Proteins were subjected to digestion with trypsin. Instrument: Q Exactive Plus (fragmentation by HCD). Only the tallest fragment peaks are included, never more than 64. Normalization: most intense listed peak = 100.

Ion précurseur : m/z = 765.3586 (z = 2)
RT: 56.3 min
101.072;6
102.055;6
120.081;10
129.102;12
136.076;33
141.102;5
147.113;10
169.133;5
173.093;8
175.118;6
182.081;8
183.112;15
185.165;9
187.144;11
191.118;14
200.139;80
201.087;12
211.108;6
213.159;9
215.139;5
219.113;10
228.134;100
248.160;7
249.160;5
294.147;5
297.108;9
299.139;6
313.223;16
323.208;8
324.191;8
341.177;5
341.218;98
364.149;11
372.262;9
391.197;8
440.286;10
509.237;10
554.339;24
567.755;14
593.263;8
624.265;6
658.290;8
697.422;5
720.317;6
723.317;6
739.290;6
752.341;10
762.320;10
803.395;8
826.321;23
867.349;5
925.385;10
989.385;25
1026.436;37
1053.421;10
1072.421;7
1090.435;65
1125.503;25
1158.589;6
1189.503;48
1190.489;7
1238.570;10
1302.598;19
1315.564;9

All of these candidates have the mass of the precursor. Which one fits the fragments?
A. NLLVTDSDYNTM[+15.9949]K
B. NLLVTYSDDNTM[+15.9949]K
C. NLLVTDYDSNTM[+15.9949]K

Option B, NLLVTYSDDNTM[+15.9949]K. Tally of matched b and y ions: 10 for A, 13 for B and 10 for C.

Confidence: 99%
Peak annotations:
129.102,y1-H2O
136.076,imm(Y)
147.113,y1
185.165,LV-CO internal
200.139,a2
211.108,b2-NH3
213.159,LV internal
228.134,b2
294.147,y2
313.223,a3
323.208,b3-H2O
324.191,b3-NH3
341.218,b3
440.286,b4
509.237,y4
624.265,y5
739.290,y6
762.320,y7-CH4SO
826.321,y7
925.385,y8-CH4SO
989.385,y8
1026.436,y9-CH4SO
1072.421,y9-H2O
1090.435,y9
1125.503,y10-CH4SO
1189.503,y10
1302.598,y11